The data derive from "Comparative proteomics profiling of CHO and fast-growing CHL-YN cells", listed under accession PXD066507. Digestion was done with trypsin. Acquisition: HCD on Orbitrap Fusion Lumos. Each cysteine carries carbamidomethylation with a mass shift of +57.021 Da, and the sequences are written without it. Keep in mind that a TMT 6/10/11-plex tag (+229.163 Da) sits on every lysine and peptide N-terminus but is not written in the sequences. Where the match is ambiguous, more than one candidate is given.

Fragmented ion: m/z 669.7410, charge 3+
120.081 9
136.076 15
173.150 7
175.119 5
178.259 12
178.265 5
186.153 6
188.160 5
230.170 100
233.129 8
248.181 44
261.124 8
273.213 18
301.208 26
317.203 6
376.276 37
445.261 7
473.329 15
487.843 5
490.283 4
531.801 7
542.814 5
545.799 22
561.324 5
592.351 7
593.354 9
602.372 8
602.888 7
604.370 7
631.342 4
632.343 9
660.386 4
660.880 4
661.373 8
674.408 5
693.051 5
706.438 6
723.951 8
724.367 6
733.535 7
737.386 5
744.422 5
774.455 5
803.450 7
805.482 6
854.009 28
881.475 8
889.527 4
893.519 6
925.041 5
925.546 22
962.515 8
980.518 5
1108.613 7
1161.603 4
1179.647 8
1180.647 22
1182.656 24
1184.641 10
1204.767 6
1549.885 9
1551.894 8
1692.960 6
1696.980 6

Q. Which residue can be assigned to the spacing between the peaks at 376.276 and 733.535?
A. The gap comes to 357.259. The residue that fits is lysine (K) with a TMT 6/10/11-plex tag, residue mass 357.258.

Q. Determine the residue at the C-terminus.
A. That is lysine (K).

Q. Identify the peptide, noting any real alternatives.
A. APYLETEQLKK - 99%

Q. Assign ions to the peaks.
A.
  136.076 imm. Y
  230.170 whole tag
  273.213 a1
  301.208 b1
  376.276 y1
  487.843 y4++
  561.324 b3
  602.888 y6++
  674.408 b4
  723.951 y8++
  733.535 y2
  803.450 b5
  805.482 y9++
  854.009 y10++
  1161.603 b8
  1204.767 y6